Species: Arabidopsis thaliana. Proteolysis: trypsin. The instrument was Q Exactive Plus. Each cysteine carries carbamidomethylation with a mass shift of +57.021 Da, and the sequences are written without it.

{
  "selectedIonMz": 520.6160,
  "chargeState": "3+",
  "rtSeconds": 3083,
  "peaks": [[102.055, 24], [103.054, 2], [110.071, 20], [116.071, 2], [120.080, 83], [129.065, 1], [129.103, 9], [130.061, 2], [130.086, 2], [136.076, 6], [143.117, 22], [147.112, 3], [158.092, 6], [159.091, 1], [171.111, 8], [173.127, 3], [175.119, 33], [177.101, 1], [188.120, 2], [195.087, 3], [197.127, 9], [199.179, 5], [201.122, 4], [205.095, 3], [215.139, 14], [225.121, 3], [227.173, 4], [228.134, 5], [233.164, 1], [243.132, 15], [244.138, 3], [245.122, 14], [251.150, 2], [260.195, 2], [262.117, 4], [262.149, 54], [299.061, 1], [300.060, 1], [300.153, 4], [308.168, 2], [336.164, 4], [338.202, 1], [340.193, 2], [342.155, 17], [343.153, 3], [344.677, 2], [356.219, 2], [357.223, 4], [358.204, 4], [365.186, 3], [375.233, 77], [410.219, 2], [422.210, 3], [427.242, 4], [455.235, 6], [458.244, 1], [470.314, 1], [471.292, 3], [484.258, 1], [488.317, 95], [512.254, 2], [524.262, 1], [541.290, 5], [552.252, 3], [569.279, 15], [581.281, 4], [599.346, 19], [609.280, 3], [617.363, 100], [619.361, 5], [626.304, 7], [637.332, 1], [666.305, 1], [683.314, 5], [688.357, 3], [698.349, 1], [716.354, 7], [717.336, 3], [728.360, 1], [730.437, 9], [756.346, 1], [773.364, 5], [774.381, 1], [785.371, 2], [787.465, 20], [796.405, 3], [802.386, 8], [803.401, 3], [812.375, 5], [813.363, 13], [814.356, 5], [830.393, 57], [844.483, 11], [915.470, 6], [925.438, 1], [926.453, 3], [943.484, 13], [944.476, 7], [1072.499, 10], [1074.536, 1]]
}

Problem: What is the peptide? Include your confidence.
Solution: FGHLNFGGLELLSR
Assignment confidence: 99%

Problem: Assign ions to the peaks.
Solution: {"175.119": "y1", "262.149": "y2", "375.233": "y3", "188.120": "y3^2+", "488.317": "y4", "617.363": "y5", "730.437": "y6", "787.465": "y7", "844.483": "y8", "205.095": "b2", "342.155": "b3", "455.235": "b4", "569.279": "b5", "716.354": "b6", "773.364": "b7", "830.393": "b8", "943.484": "b9", "1072.499": "b10", "158.092": "y1-17", "244.138": "y2-18", "245.122": "y2-17", "357.223": "y3-18", "358.204": "y3-17", "470.314": "y4-18", "471.292": "y4-17", "599.346": "y5-18", "552.252": "b5-17", "698.349": "b6-18", "756.346": "b7-17", "812.375": "b8-18", "813.363": "b8-17", "926.453": "b9-17", "177.101": "a2", "427.242": "a4", "688.357": "a6", "143.117": "int GL-28", "171.111": "int GL", "173.127": "int LS-28", "195.087": "int GH", "199.179": "int LL-28", "201.122": "int LS", "215.139": "int LE-28", "225.121": "int LE-18", "227.173": "int LL", "228.134": "int LN", "243.132": "int LE", "251.150": "int HL", "262.117": "int NF", "300.153": "int GLE", "308.168": "int GHL", "422.210": "int GHLN", "102.055": "Imm-E", "110.071": "Imm-H", "120.080": "Imm-F"}

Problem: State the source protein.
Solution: Copia-type polyprotein (T20K12.230, Q9M2D1), residues 472 to 485; the same sequence is also encoded elsewhere (other genes: 7).

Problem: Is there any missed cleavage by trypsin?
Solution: None.